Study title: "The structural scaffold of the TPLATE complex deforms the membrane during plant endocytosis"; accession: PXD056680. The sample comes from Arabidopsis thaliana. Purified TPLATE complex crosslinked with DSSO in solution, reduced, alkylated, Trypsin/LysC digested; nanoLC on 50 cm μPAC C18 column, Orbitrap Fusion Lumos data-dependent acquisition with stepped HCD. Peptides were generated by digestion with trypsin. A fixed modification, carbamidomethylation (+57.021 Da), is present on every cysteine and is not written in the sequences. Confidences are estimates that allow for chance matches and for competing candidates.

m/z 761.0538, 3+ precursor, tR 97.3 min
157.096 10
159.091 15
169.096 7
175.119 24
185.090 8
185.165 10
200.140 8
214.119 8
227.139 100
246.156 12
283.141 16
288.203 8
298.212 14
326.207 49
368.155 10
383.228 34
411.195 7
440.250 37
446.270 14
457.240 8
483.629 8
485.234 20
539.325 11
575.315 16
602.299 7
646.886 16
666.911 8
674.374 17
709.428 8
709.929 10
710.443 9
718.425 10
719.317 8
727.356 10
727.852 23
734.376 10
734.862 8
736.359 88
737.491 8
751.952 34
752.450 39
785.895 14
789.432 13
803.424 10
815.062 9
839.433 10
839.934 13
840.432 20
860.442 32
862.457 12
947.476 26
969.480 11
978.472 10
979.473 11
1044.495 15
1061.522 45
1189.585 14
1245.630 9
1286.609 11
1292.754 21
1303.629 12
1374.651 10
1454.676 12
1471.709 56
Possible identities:
1) (ac)-ALVGGVGDVPANQNSGEVESLAR	99%
PTMs: acetylation on the N-terminus
Calculated monoisotopic mass: 2280.1346 Da
Precursor error: +2.2 ppm
Neutral mass: 2280.140 Da
Peak assignments:
157.096 10 int(VG)
159.091 15 ?
169.096 7 int(PA)
175.119 24 y1
185.090 8 ?
185.165 10 ?
200.140 8 ?
214.119 8 int(VGG)
227.139 100 b2
246.156 12 y2
283.141 16 int(PAN)
288.203 8 ?
298.212 14 a3
326.207 49 b3
368.155 10 ?
383.228 34 b4
411.195 7 int(PANQ)
440.250 37 b5
446.270 14 y4
457.240 8 ?
483.629 8 ?
485.234 20 ?
539.325 11 b6
575.315 16 y5
602.299 7 ?
646.886 16 ?
666.911 8 ?
674.374 17 y6
709.428 8 ?
709.929 10 ?
710.443 9 ?
718.425 10 ?
719.317 8 ?
727.356 10 y14-H2O^2
727.852 23 y14-NH3^2
734.376 10 ?
734.862 8 ?
736.359 88 y14^2
737.491 8 ?
751.952 34 ?
752.450 39 ?
785.895 14 y15^2
789.432 13 ?
803.424 10 y7
815.062 9 ?
839.433 10 ?
839.934 13 ?
840.432 20 ?
860.442 32 y8
862.457 12 ?
947.476 26 y9
969.480 11 y20-H2O^2
978.472 10 y20^2
979.473 11 ?
1044.495 15 y10-NH3
1061.522 45 y10
1189.585 14 y11
1245.630 9 ?
1286.609 11 y12-NH3
1292.754 21 ?
1303.629 12 y12
1374.651 10 y13
1454.676 12 y14-NH3
1471.709 56 y14